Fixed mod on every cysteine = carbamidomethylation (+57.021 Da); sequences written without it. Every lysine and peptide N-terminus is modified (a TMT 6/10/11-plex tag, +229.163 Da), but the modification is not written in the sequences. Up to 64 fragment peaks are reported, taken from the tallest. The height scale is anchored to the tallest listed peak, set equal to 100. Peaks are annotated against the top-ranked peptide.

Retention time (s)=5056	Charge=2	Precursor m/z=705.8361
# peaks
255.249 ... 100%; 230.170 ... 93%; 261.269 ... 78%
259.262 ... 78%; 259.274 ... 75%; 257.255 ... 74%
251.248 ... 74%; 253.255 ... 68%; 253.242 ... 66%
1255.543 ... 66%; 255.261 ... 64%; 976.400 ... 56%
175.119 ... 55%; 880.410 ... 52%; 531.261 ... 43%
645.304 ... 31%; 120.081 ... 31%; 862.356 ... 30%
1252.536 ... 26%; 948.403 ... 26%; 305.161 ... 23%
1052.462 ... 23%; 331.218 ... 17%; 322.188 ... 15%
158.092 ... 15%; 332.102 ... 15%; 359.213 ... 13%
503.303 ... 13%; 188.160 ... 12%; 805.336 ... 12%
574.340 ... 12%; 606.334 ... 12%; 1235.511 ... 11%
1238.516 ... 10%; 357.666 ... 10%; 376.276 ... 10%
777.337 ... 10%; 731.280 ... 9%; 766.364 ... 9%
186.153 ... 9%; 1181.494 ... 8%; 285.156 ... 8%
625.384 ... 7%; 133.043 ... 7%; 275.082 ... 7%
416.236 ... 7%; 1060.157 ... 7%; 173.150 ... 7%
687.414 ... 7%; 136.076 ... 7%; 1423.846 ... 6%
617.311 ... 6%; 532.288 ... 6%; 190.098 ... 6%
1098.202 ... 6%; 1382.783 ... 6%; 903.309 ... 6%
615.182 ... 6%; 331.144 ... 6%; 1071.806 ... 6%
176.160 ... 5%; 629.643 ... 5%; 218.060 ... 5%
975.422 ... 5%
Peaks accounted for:
| m/z | ion |
|---|---|
| 175.119 | y1 |
| 322.188 | y2 |
| 606.334 | y5 |
| 766.364 | y6 |
| 880.410 | y7 |
| 1052.462 | y9 |
| 359.213 | b1 |
| 416.236 | b2 |
| 531.261 | b3 |
| 645.304 | b4 |
| 805.336 | b5 |
| 862.356 | b6 |
| 976.400 | b7 |
| 158.092 | y1-NH3 |
| 305.161 | y2-NH3 |
| 532.288 | y4-NH3 |
| 331.218 | a1 |
| 617.311 | a4 |
| 777.337 | a5 |
| 948.403 | a7 |
| 285.156 | int(GNL) |
| 332.102 | int(NCG) |
| 120.081 | imm(F) |
| 133.043 | imm(C(cam)) |
| 230.170 | whole tag |
Candidate: EGDNCGNLFR
Posterior probability: 99%
Next best: n/a
Formula: C55[13C]4H92N17[15N]O20S; Theoretical neutral mass: 1409.6561 Da; Share of listed intensity explained: 38%; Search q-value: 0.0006; From protein: N-acetylglucosamine-1-phosphate transferase, gamma subunit (MGAL_10B021767, A0A8B6H4G2); Protein positions: 157-166; Measured neutral mass: 1409.658 Da

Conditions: Source species: Mytilus galloprovincialis. Experimental condition: material: oocytes; multiplexed conditions: seawater control, DMSO 1.5 M, ethylene glycol 1.5 M, each cryoprotectant with flash freezing or monitored slow freezing; fraction: 2. enzyme=trypsin. Acquisition was done on LTQ Orbitrap Elite.